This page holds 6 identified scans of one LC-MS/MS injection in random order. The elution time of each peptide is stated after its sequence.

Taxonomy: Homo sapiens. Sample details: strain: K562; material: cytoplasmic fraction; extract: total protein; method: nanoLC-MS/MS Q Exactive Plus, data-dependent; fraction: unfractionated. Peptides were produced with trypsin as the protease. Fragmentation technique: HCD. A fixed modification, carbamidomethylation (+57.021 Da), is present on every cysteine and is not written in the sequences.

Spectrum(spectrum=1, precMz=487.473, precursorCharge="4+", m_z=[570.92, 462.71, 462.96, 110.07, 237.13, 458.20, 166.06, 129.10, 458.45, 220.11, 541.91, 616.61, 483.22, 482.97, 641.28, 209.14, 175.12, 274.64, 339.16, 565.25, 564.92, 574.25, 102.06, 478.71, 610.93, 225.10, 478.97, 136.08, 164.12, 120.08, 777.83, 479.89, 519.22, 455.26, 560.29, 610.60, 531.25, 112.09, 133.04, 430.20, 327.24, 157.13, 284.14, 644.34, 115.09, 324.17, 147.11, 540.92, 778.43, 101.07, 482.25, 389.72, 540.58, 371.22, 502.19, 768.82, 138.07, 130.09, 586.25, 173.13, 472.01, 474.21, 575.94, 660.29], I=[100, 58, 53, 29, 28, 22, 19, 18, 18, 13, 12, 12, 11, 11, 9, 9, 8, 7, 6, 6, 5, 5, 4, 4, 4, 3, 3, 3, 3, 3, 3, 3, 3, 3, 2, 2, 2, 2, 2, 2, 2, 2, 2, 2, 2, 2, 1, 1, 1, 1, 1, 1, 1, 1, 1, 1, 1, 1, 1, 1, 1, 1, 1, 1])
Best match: VHSGERPFACEECGRR (firm)
Peak assignments: 102.06 (immonium E) | 110.07 (immonium H) | 112.09 (immonium R-NH3) | 120.08 (immonium F) | 130.09 (y3+++) | 133.04 (immonium C(cam)) | 175.12 (y1) | 209.14 (a2) | 225.10 (internal-HS) | 237.13 (b2) | 274.64 (y4++) | 324.17 (b3) | 339.16 (y5++) | 371.22 (y3-NH3) | 430.20 (internal-SGER) | 462.71 (y15++++) | 462.96 (y15++++ M+1) | 479.89 (y11+++) | 482.97 (precursor-H2O++++) | 483.22 (precursor-NH3++++) | 519.22 (y8++) | 531.25 (y4-NH3) | 541.91 (y13+++) | 570.92 (y14+++) | 616.61 (y15+++) | 641.28 (y10++) | 660.29 (y5-NH3)
tR = 19.7 min

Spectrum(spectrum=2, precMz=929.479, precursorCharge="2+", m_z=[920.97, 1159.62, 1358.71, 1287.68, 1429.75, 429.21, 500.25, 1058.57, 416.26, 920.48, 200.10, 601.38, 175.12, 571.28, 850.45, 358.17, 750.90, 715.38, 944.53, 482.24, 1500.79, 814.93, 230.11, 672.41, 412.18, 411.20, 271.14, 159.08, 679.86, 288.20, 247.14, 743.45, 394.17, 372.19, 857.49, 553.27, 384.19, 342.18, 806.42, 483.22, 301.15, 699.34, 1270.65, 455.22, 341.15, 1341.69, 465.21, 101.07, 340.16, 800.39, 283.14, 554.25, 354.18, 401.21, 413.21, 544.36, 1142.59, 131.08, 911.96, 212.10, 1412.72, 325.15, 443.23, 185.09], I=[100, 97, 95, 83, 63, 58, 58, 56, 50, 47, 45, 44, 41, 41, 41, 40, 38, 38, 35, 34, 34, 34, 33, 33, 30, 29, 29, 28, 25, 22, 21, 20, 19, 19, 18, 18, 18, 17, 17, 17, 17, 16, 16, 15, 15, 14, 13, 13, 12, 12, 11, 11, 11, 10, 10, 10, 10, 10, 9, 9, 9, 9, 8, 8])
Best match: SAAQAAAQTNSNAAGKQLR (firm)
Peak assignments: 101.07 (immonium Q) | 131.08 (a2) | 159.08 (b2) | 175.12 (y1) | 200.10 (internal-AQ) | 212.10 (b3-H2O) | 230.11 (b3) | 271.14 (internal-AAQ) | 283.14 (internal-AQT-H2O) | 288.20 (y2) | 301.15 (internal-AQT) | 340.16 (b4-H2O) | 341.15 (b4-NH3) | 342.18 (internal-AAQA) | 358.17 (b4) | 372.19 (internal-AAQT) | 401.21 (a5) | 411.20 (b5-H2O) | 412.18 (b5-NH3) | 416.26 (y3) | 429.21 (b5) | 482.24 (b6-H2O) | 483.22 (b6-NH3) | 500.25 (b6) | 544.36 (y4) | 553.27 (b7-H2O) | 554.25 (b7-NH3) | 571.28 (b7) | 601.38 (y5) | 672.41 (y6) | 679.86 (y13++) | 699.34 (b8) | 715.38 (y14++) | 743.45 (y7) | 750.90 (y15++) | 800.39 (b9) | 806.42 (y16-NH3++) | 814.93 (y16++) | 850.45 (y17++) | 857.49 (y8) | 920.48 (precursor-H2O++) | 920.97 (precursor-NH3++) | 944.53 (y9) | 1058.57 (y10) | 1142.59 (y11-NH3) | 1159.62 (y11) | 1270.65 (y12-NH3) | 1287.68 (y12) | 1341.69 (y13-NH3) | 1358.71 (y13) | 1412.72 (y14-NH3) | 1429.75 (y14) | 1500.79 (y15)
tR = 20.8 min

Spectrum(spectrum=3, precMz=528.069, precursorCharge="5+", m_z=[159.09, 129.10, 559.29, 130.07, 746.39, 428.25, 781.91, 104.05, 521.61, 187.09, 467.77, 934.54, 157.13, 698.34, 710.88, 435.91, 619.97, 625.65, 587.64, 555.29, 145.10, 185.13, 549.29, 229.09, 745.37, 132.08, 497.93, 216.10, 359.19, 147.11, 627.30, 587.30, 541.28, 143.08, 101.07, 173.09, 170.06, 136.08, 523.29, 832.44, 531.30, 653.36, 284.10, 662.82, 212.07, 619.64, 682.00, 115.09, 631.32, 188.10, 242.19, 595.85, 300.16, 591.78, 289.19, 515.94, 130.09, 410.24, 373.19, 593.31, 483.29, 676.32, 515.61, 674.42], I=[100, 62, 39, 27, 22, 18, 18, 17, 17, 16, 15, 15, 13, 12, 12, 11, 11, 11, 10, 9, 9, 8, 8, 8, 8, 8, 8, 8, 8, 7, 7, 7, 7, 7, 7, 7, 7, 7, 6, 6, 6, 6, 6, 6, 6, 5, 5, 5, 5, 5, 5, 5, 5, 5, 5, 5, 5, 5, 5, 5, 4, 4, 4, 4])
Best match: KLGEMWNNTAADDKQPYEKKAAK (firm)
Peak assignments: 101.07 (immonium Q) | 104.05 (immonium M) | 115.09 (internal-AA-CO) | 129.10 (y1-H2O) | 130.09 (y1-NH3) | 136.08 (immonium Y) | 143.08 (internal-AA) | 145.10 (y3++) | 147.11 (y1) | 159.09 (immonium W) | 173.09 (internal-TA) | 188.10 (internal-NT-CO) | 216.10 (internal-NT) | 229.09 (internal-NN) | 242.19 (b2) | 289.19 (y3) | 300.16 (internal-LGE) | 373.19 (b6++) | 410.24 (b4-H2O) | 428.25 (b4) | 435.91 (y11+++) | 467.77 (y8++) | 497.93 (y13+++) | 521.61 (y14+++) | 523.29 (y9-NH3++) | 531.30 (a5) | 541.28 (b5-H2O) | 555.29 (y15+++) | 559.29 (b5) | 593.31 (y16+++) | 595.85 (y10++) | 631.32 (y17+++) | 653.36 (y11++) | 674.42 (y6) | 710.88 (y12++) | 745.37 (b6) | 746.39 (y13++) | 781.91 (y14++) | 832.44 (y15++) | 934.54 (y8)
tR = 30.2 min

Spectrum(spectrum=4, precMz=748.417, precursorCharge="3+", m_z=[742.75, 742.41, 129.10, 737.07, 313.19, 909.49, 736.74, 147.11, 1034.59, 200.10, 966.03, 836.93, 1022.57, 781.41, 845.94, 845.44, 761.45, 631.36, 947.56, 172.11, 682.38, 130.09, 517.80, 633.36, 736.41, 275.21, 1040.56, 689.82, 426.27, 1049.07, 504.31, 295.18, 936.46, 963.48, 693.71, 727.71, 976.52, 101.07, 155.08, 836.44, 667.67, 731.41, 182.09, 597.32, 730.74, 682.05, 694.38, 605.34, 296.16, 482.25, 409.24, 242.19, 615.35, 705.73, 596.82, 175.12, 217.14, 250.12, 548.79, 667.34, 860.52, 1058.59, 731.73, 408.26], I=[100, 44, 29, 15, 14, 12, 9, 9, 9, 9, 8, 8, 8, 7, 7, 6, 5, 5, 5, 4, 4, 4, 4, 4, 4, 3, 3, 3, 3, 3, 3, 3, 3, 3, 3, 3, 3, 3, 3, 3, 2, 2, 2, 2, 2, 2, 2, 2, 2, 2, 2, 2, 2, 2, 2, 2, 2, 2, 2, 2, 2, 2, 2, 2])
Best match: QALLKQGQDNLSSVKETQKK (firm)
Peak assignments: 101.07 (a1) | 129.10 (y1-H2O) | 130.09 (y1-NH3) | 147.11 (y1) | 172.11 (a2) | 182.09 (b2-H2O) | 200.10 (b2) | 242.19 (internal-LK) | 275.21 (y2) | 295.18 (b3-H2O) | 296.16 (b3-NH3) | 313.19 (b3) | 408.26 (b4-H2O) | 409.24 (b4-NH3) | 426.27 (b4) | 504.31 (y4) | 517.80 (y9++) | 548.79 (b10++) | 596.82 (b11-NH3++) | 597.32 (b11-NH3++ M+1) | 605.34 (b11++) | 615.35 (y5-H2O) | 631.36 (y11++) | 633.36 (y5) | 682.05 (y18+++) | 705.73 (y19+++) | 742.41 (precursor-H2O+++) | 742.75 (precursor-NH3+++) | 761.45 (y6) | 781.41 (y14++) | 836.44 (y15-H2O++) | 836.93 (y15-NH3++) | 845.44 (y15++) | 845.94 (y15++ M+1) | 860.52 (y7) | 909.49 (y16++) | 947.56 (y8) | 966.03 (y17++) | 976.52 (b18-NH3++) | 1022.57 (y18++) | 1034.59 (y9) | 1040.56 (b19-NH3++) | 1049.07 (b19++)
tR = 28.5 min

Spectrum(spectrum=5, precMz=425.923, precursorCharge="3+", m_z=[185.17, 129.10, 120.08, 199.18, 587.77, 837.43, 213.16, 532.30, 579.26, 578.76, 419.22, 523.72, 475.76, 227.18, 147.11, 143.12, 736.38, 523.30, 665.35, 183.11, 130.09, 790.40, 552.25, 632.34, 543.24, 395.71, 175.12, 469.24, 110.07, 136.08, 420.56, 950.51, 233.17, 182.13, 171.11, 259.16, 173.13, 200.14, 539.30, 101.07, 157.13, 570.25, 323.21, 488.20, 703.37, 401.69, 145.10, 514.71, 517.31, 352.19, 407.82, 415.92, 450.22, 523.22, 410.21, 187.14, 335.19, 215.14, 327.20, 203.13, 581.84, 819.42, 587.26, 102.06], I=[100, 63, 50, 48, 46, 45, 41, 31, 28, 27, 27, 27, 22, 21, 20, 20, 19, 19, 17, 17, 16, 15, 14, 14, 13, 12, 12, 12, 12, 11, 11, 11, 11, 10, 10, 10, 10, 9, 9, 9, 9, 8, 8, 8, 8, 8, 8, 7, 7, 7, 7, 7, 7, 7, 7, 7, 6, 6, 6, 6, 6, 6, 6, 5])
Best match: LVLLTASKDSTK (firm)
Peak assignments: 129.10 (y1-H2O) | 130.09 (y1-NH3) | 147.11 (y1) | 185.17 (a2) | 213.16 (b2) | 335.19 (y3) | 410.21 (y8-H2O++) | 419.22 (y8++) | 450.22 (y4) | 475.76 (y9++) | 523.30 (y10-H2O++) | 532.30 (y10++) | 581.84 (y11++) | 665.35 (y6) | 736.38 (y7) | 819.42 (y8-H2O) | 837.43 (y8) | 950.51 (y9)
tR = 46.1 min

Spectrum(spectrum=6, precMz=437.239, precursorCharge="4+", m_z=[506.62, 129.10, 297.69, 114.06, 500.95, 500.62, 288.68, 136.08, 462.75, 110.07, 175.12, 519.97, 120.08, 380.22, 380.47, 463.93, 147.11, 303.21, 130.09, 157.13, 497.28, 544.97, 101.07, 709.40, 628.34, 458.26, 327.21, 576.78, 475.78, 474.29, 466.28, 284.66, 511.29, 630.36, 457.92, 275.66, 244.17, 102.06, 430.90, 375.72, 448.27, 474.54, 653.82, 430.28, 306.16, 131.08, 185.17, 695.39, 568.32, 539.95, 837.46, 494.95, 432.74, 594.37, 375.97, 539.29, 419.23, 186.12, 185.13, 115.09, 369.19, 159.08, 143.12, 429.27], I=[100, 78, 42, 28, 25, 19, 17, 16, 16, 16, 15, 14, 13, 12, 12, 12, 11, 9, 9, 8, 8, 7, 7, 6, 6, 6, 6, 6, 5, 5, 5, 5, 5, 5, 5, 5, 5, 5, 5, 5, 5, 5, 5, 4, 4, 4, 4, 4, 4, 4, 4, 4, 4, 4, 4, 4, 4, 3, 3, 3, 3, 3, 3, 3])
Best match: [Acetyl]-ADPRDKALQDYRKK (firm)
Peak assignments: 101.07 (immonium Q) | 114.06 (b1) | 129.10 (y1-H2O) | 130.09 (y1-NH3) | 136.08 (immonium Y) | 147.11 (y1) | 297.69 (y4++) | 369.19 (internal-DPR) | 380.22 (y12++++) | 380.47 (y12++++ M+1) | 419.23 (y6++) | 432.74 (precursor-H2O++++) | 448.27 (internal-YRK) | 475.78 (y7++) | 497.28 (internal-PRDK) | 506.62 (y12+++) | 511.29 (y8++) | 544.97 (y13+++) | 568.32 (internal-PRDKA) | 576.78 (b10++) | 594.37 (y4) | 709.40 (y5) | 837.46 (y6)
tR = 24.1 min